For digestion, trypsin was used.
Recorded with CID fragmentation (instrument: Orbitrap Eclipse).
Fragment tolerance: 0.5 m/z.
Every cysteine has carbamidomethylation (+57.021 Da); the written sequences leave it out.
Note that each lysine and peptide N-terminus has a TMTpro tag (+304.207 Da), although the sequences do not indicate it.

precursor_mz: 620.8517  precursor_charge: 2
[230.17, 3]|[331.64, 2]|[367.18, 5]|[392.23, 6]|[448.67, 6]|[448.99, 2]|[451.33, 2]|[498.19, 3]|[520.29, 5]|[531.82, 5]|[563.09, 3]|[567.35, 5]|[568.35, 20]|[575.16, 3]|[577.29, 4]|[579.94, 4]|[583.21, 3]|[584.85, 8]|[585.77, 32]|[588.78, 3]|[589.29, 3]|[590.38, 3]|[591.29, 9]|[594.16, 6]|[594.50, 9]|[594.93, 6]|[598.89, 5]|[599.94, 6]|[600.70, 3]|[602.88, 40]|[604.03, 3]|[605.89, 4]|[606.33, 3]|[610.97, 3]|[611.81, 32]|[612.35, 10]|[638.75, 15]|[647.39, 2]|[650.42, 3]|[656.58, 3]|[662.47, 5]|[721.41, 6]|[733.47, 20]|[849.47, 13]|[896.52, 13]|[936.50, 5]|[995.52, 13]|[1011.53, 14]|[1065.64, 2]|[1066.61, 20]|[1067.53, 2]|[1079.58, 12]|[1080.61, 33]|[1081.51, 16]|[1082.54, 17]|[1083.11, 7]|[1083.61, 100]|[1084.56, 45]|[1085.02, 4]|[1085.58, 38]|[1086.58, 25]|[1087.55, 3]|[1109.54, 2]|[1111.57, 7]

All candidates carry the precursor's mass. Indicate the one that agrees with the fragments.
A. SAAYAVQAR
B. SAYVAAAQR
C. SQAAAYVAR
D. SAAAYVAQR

It's C: SQAAAYVAR. For the b and y ions, the match counts are 4 for A, 3 for B, 11 for C and 3 for D.

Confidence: confident
Explained peaks: 392.23 (b1), 520.29 (b2), 591.29 (b3), 611.81 (precursor-H2O²⁺), 650.42 (y6), 662.47 (b4), 721.41 (y7), 733.47 (b5), 849.47 (y8), 896.52 (b6), 995.52 (b7), 1066.61 (b8), 1067.53 (b8 iso1)